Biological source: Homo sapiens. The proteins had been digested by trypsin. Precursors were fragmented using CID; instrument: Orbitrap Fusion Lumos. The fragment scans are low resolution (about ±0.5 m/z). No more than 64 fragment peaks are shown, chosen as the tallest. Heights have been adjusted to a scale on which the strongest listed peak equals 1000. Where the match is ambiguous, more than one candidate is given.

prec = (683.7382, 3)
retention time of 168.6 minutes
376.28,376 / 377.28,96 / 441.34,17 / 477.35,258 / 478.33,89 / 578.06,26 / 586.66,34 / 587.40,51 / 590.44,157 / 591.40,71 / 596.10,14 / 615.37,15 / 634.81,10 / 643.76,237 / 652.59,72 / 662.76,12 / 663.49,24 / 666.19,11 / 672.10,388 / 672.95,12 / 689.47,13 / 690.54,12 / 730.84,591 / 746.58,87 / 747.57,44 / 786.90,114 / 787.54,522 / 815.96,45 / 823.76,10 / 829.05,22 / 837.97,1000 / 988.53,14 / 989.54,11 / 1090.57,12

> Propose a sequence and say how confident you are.
[TMT6plex]-NPSSPLYTTLGVITK[TMT6plex]
Certainty: 99%

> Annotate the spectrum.
  376.28 y1
  377.28 y1 M+1
  441.34 b2
  477.35 y2
  478.33 y2 M+1
  590.44 y3
  591.40 y3 M+1
  615.37 b4
  643.76 b10-H2O^2+ or b10-NH3^2+
  652.59 b10^2+
  672.10 b11-H2O^2+
  689.47 y4
  730.84 b12^2+
  746.58 y5
  747.57 y5 M+1
  786.90 b13^2+
  988.53 b7
  989.54 b7 M+1

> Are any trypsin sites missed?
There are none.

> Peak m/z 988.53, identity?
m/z 988.53 is identified as b7, representing the first 7 residues (NPSSPLY), charge 1+.

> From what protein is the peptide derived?
Ribosome biogenesis protein NSA2 homolog (NSA2, O95478), residues 202 to 216.